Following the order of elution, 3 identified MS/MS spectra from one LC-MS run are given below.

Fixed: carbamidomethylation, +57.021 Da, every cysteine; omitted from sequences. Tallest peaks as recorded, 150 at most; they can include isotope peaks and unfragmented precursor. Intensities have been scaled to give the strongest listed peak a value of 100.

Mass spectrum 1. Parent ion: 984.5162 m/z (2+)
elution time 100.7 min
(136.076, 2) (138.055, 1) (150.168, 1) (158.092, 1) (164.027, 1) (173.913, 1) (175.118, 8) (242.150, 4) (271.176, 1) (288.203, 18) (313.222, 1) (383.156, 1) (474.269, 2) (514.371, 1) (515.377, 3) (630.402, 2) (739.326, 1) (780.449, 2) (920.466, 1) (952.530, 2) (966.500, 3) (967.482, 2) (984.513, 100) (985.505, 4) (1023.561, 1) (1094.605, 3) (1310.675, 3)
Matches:
1) AGLVDTTTDAATAGAVQHLR | probable
Identified fragments:
y1 175.118
y2 288.203
y7 780.449
y9 952.530
y10 1023.561
y11 1094.605
y13 1310.675
y18++ 920.466
b3 242.150
y1-NH3 158.092
y2-NH3 271.176
p++ 984.513

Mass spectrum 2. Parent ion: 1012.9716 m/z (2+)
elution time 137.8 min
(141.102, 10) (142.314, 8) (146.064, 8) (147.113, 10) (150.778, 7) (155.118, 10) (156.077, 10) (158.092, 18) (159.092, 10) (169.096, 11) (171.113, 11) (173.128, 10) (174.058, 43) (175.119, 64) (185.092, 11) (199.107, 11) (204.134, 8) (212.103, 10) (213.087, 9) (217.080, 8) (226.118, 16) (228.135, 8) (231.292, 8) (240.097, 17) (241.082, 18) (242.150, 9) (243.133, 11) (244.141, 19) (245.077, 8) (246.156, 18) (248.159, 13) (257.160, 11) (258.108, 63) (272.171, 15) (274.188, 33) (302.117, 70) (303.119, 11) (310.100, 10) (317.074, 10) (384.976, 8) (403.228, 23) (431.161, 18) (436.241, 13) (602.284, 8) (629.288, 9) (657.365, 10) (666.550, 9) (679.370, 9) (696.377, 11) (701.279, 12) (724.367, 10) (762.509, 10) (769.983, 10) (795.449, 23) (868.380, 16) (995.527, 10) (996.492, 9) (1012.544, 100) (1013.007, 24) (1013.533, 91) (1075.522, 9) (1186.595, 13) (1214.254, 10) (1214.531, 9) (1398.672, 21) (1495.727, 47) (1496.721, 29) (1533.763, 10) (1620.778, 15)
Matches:
1) [Acetyl]-MQEVPPDFEDVHIAEAR | confident
Identified fragments:
y1 175.119
y2 246.156
y6 696.377
y7 795.449
y10 1186.595
y12 1398.672
y13 1495.727
b1 174.058
b2 302.117
b3 431.161
y1-NH3 158.092
a1 146.064
int(PPDFED) 701.279
b2 isotope 303.119
y13 isotope 1496.721

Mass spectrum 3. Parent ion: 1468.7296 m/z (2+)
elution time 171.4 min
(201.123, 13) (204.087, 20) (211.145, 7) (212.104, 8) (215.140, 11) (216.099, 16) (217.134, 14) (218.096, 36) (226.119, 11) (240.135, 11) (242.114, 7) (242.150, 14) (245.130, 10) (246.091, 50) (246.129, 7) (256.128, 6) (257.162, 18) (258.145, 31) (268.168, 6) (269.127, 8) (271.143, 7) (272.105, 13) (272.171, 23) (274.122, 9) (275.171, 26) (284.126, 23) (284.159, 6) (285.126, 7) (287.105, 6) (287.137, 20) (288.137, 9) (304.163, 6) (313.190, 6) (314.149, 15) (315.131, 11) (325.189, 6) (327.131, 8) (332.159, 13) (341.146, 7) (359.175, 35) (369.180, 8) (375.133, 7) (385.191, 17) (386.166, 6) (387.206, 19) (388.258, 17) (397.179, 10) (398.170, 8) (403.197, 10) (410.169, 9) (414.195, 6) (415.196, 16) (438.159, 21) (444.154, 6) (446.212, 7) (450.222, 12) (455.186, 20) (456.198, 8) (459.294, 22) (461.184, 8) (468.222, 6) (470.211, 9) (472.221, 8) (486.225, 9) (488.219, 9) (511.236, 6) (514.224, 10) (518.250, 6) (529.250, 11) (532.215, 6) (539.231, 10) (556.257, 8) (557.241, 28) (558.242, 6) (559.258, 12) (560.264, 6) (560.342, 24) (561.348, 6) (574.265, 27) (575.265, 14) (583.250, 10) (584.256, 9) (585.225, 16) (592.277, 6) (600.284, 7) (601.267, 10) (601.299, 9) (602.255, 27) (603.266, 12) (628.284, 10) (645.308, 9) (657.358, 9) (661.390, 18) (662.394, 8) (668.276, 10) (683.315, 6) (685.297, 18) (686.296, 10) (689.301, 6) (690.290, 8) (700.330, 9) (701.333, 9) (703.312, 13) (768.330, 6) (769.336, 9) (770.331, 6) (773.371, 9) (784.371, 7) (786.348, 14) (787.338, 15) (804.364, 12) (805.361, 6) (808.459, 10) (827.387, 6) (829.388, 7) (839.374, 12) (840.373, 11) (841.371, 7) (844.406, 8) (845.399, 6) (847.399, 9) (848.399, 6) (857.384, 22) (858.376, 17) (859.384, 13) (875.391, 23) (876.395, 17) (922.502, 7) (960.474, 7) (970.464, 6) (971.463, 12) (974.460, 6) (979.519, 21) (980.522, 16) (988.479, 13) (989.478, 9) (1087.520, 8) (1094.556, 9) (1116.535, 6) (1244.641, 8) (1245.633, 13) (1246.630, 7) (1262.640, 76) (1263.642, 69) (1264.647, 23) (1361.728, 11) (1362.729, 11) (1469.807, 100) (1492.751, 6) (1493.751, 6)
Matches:
1) NMISGAAQADVCLLMVPADGNFTTAIQK | confident
Identified fragments:
y2 275.171
y3 388.258
y4 459.294
y5 560.342
y6 661.390
y7 808.459
y8 922.502
y9 979.519
y10 1094.556
y12 1262.640
y13 1361.728
y14 1492.751
b2 246.091
b3 359.175
b4 446.212
b6 574.265
b7 645.308
b8 773.371
b9 844.406
y2-H2O 257.162
y2-NH3 258.145
y12-H2O 1244.641
y12-NH3 1245.633
b6-H2O 556.257
b6-NH3 557.241
b7-NH3 628.284
b9-NH3 827.387
a2 218.096
int(SGA) 216.099
int(VPA) 268.168
int(AAQ) 271.143
int(PAD) 284.126
int(SGAA) 287.137
int(AIQ) 313.190
int(QAD) 315.131
int(PADG) 341.146
int(DVC) 375.133
int(AQAD) 386.166
int(CLL) 387.206
int(DVCL) 488.219
int(CLLM) 518.250
int(PADGNF) 602.255
int(PAD) isotope 285.126
int(SGAA) isotope 288.137
b6-NH3 isotope 558.242
y5 isotope 561.348
b6 isotope 575.265
y6 isotope 662.394
y9 isotope 980.522
y12-NH3 isotope 1246.630
y12 isotope 1263.642
y12 2nd isotope 1264.647
y13 isotope 1362.729
y14 isotope 1493.751

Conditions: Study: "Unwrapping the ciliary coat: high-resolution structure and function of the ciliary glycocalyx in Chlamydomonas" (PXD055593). Species sampled: Chlamydomonas reinhardtii. The study characterises the ciliary glycocalyx of Chlamydomonas reinhardtii, whose main component is the mucin-like glycoprotein FMG1B, using cryo-EM, cryo-ET and proteomics, and compares wild type with fmg1b and fmg1a-fmg1b mutants. The runs deposited here are in-source CID LC-MS/MS analyses of isolated cilia from the wild-type strain, used to identify N-glycosites of FMG1B. The sample: strain: M32; genotype: wild type; material: isolated cilia. Proteins were subjected to digestion with trypsin. Peptides were fragmented with HCD and the spectra were recorded on Q Exactive HF.